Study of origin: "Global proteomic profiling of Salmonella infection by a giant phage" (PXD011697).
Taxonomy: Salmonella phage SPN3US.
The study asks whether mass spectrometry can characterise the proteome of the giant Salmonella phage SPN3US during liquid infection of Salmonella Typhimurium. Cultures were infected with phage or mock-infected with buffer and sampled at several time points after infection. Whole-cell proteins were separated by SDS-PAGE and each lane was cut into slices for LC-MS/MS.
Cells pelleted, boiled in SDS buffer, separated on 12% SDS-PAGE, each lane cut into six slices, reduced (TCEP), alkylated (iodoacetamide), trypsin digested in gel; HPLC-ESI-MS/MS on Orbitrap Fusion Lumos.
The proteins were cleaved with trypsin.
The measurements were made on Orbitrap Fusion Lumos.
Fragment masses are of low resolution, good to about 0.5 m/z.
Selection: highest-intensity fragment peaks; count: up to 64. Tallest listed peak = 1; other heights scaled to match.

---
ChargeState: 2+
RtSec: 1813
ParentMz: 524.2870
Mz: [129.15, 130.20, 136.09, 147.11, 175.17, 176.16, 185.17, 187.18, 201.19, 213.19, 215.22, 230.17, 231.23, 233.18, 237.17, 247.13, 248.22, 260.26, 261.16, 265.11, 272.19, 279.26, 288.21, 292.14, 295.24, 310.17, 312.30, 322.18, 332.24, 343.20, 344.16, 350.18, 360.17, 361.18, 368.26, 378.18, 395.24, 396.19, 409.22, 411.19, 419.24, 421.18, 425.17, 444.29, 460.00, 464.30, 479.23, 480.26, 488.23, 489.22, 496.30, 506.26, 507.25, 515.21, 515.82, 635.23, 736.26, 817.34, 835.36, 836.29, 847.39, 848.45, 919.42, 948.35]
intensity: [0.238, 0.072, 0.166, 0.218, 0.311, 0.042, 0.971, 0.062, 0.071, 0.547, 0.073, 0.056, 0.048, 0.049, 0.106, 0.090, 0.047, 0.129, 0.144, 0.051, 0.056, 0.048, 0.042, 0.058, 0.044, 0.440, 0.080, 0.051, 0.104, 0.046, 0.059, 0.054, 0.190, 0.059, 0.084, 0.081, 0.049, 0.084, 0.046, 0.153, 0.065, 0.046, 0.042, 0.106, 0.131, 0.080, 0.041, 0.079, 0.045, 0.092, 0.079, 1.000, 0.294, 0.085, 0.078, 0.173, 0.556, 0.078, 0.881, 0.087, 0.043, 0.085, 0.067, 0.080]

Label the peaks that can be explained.
y1 (147.11); y3 (332.24); y4 (419.24); y5 (506.26); y6 (635.23); y7 (736.26); y8 (835.36); b2 (213.19); b3 (312.30); y1-H2O (129.15); y5-H2O (488.23); y5-NH3 (489.22); y8-H2O (817.34); b3-NH3 (295.24); b4-H2O (395.24); a2 (185.17); p-H2O++ (515.21); y5 iso1 (507.25); y8 iso1 (836.29)

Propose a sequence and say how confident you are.
VIVTESSGQK (firm)

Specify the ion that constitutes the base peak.
m/z 506.26 is due to y5, that is, the last 5 residues (SSGQK), charge 1+.

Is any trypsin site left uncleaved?
It has none.